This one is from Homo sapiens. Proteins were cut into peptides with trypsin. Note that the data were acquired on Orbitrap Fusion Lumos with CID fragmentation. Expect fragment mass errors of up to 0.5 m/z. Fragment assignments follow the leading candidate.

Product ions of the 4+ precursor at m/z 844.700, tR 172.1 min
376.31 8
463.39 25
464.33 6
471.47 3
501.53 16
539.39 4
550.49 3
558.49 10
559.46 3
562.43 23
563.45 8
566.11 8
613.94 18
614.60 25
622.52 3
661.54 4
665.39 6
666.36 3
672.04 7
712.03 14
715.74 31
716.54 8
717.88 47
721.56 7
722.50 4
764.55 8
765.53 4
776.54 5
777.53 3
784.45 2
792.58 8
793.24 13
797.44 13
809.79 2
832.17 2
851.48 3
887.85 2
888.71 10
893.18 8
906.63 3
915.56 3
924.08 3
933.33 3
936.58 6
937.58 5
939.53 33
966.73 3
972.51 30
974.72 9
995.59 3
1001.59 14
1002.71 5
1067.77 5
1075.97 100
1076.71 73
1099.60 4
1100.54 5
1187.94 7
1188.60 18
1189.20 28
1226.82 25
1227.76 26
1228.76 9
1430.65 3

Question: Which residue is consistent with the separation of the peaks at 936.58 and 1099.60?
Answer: The match is tyrosine (Y): gap 163.02, residue mass 163.06.

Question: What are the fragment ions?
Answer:
m/z 376.31: y1 +K[+229.1629]
m/z 463.39: y2 +S
m/z 562.43: y3 +V
m/z 661.54: y4 +V
m/z 776.54: y5 +D
m/z 1001.59: y7 +PQ
m/z 501.53: y7 2+
m/z 1226.82: y9 +PQ
m/z 613.94: y9 2+
m/z 792.58: y10 2+ +K[+229.1629]
m/z 936.58: b5
m/z 1099.60: b6 +Y
m/z 715.74: b9 2+ +SNE
m/z 1075.97: b13 2+
m/z 1227.76: b16-H2O 2+
m/z 464.33: y2 isotope
m/z 563.45: y3 isotope
m/z 777.53: y5 isotope
m/z 1002.71: y7 isotope

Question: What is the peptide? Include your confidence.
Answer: [+229.1629]-WYDLEYSNEYSLK[+229.1629]PQPQDVVSK[+229.1629] 99%

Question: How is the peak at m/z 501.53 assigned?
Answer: m/z 501.53 is y7 2+: the last 7 residues (PQDVVSK), charge 2+.